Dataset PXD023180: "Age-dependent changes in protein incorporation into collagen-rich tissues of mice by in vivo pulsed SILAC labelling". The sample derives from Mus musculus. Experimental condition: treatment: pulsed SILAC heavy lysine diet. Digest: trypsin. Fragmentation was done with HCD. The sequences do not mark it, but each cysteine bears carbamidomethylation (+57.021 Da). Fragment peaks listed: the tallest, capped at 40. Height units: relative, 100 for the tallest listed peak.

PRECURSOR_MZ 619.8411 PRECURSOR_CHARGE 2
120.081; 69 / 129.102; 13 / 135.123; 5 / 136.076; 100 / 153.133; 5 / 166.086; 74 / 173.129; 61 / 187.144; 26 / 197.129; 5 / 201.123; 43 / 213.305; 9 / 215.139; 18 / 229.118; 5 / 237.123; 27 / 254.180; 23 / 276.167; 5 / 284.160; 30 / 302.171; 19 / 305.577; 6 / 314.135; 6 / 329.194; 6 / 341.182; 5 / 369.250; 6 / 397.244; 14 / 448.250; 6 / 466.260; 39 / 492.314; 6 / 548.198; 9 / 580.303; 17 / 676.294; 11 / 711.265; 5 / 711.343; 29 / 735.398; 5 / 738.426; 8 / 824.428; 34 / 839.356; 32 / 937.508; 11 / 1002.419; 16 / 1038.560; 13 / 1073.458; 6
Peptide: SLTLLMNPDTK[+6.0201]
Reliability: very strong, 99%
Chemical formula: C47[13C]6H93N13O18S; Precursor error: -0.6 ppm; Cleavages seen: 8 of 10; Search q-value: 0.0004; Protein match: Ceruloplasmin (Cp, Q61147); Taxon: Mus musculus; Neutral mass: 1237.668 Da; Stretches of unproven order: S1-L2, P8-D9
Explained peaks:
- 173.129: a2
- 201.123: b2
- 466.260: y4
- 824.428: y7
- 284.160: b3-H2O
- 711.343: y6
- 187.144: int LT-CO
- 254.180: y2
- 302.171: b3
- 215.139: int LT
- 580.303: y5
- 397.244: b4-H2O
- 1038.560: y9
- 937.508: y8
- 314.135: int PDT
- 448.250: y4-H2O
- 135.123: y1-H2O
- 197.129: int LT-H2O
- 153.133: y1